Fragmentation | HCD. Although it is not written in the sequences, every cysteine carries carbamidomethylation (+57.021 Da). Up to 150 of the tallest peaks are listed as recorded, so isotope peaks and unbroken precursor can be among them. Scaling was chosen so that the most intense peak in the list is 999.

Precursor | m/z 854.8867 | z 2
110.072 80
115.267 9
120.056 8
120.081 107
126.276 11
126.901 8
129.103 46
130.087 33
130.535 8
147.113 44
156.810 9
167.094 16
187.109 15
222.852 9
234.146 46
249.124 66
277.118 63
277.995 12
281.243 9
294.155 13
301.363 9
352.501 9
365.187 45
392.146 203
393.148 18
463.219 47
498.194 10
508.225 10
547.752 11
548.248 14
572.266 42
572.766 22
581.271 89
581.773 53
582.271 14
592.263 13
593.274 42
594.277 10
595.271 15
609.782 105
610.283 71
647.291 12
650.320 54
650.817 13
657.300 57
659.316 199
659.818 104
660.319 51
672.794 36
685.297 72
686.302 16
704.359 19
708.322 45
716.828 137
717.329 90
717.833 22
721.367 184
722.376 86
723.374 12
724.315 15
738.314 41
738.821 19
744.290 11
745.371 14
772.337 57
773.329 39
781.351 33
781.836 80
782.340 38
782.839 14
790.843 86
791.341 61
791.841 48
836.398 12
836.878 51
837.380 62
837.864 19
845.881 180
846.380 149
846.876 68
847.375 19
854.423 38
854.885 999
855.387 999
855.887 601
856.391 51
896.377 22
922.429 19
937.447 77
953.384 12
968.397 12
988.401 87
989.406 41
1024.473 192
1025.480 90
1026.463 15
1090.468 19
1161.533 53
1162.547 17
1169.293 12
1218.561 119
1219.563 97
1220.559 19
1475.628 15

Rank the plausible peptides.
* FEDVGHSTDAREMSK, almost certain, 99%

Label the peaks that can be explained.
  110.072 imm(H)
  120.081 imm(F)
  129.103 y1-H2O
  130.087 y1-NH3
  147.113 y1
  234.146 y2
  249.124 a2
  277.118 b2
  294.155 int. VGH
  365.187 y3
  392.146 b3
  393.148 b3 13C
  572.266 y10-H2O++
  572.766 y10-H2O++ 13C
  581.271 y10++
  581.773 y10++ 13C
  582.271 y10++ 13C2
  609.782 y11++
  610.283 y11++ 13C
  657.300 a6
  659.316 y12++
  659.818 y12++ 13C
  660.319 y12++ 13C2
  672.794 b12++
  685.297 b6
  686.302 b6 13C
  708.322 y13-NH3++
  716.828 y13++
  717.329 y13++ 13C
  717.833 y13++ 13C2
  721.367 y6
  722.376 y6 13C
  723.374 y6 13C2
  738.314 b13++
  738.821 b13++ 13C
  772.337 b7
  773.329 b14-NH3++
  781.351 y14++
  781.836 b14++
  782.340 b14++ 13C
  782.839 b14++ 13C2
  836.398 y7
  845.881 p-H2O++
  846.380 p-H2O++ 13C
  846.876 p-H2O++ 13C2
  847.375 p-H2O++ 13C3
  854.885 p++
  855.387 p++ 13C
  855.887 p++ 13C2
  856.391 p++ 13C3
  937.447 y8
  988.401 b9
  989.406 b9 13C
  1024.473 y9
  1025.480 y9 13C
  1161.533 y10
  1218.561 y11
  1219.563 y11 13C
  1220.559 y11 13C2
  1475.628 b13

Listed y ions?
y1, y2, y3, y6, y7, y8, y9, y10, y11, y12, y13 and y14.